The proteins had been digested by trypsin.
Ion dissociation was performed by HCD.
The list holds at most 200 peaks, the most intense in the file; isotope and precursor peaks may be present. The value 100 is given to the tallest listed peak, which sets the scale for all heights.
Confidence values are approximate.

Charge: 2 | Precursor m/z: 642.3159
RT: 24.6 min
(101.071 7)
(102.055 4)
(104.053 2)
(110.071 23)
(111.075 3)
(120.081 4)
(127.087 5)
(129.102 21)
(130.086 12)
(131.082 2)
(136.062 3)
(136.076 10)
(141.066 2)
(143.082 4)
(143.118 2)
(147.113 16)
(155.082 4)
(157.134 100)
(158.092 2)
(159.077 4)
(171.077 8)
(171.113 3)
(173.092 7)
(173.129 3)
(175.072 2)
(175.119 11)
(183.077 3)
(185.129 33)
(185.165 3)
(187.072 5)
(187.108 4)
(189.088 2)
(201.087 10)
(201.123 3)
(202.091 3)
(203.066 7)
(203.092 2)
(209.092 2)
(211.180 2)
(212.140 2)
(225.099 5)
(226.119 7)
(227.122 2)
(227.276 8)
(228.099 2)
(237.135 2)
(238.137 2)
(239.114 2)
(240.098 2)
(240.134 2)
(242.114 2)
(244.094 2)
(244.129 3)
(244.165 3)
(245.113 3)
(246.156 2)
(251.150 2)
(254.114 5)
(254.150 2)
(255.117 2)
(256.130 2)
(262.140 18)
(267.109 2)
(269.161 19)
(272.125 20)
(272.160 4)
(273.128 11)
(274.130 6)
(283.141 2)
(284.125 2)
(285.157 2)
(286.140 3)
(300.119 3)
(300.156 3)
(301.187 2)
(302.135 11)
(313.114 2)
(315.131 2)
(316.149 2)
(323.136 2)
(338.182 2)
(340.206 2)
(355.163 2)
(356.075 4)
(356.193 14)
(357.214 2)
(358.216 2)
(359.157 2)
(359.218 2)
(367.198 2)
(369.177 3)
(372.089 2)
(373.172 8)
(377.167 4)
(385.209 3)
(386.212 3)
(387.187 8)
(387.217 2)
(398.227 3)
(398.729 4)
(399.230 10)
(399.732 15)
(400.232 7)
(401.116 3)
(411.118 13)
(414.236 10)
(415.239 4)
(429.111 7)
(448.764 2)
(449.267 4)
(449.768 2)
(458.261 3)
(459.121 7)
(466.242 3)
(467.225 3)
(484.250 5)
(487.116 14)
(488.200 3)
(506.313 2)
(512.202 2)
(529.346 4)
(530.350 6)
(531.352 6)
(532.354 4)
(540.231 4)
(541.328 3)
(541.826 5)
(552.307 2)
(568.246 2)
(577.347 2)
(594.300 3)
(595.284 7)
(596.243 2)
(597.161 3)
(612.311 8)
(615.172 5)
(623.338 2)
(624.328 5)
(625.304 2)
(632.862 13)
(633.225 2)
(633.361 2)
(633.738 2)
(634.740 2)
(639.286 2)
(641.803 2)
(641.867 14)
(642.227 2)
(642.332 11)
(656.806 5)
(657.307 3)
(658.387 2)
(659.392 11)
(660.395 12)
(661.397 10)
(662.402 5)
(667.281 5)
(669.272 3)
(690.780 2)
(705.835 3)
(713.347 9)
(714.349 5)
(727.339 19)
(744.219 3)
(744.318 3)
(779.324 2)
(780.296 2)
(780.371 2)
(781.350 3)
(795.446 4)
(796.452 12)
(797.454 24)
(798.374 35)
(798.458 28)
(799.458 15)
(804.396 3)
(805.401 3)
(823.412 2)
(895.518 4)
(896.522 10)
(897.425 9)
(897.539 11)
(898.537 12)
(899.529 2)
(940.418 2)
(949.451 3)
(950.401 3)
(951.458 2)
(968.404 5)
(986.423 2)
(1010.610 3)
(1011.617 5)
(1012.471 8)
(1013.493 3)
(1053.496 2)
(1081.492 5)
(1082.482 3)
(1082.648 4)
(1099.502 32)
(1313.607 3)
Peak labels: 269.161 (y2 +HL) | 356.193 (y3 +S) | 484.250 (y4 +Q) | 612.311 (y5 +Q) | 727.339 (y6 +D) | 798.374 (y7 +A) | 1012.471 (y9 +DV) | 1099.502 (y10 +S) | 185.129 (b2 +AI) | 272.160 (b3 +S) | 387.187 (b4 +D) | 251.150 (y2-H2O) | 338.182 (y3-H2O) | 466.242 (y4-H2O) | 467.225 (y4-NH3) | 594.300 (y5-H2O) | 595.284 (y5-NH3) | 355.163 (y6-H2O²⁺) | 780.371 (y7-H2O) | 781.350 (y7-NH3) | 1081.492 (y10-H2O) | 1082.482 (y10-NH3) | 254.150 (b3-H2O) | 369.177 (b4-H2O) | 157.134 (a2) | 244.165 (a3) | 284.125 (internal SDV-H2O) | 286.140 (internal DVA) | 302.135 (internal SDV) | 315.131 (internal ADQ) | 316.149 (internal ISD) | 373.172 (internal SDVA) | 101.071 (imm. Q) | 110.071 (imm. H) | 111.075 (imm. H 13C)
Putative peptide: AISDVADQQSHL
P(correct): 0.99
Not ruled out: nothing close
Calculated mass: 1282.6153 Da
Precursor error: +1.5 ppm
Share of listed intensity explained: 32%
Backbone bonds with an ion: 9 of 11
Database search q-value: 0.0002
Precursor neutral mass: 1282.617 Da
Termini: one end was not made by the enzyme
Stretches of unproven order: A1-I2, H11-L12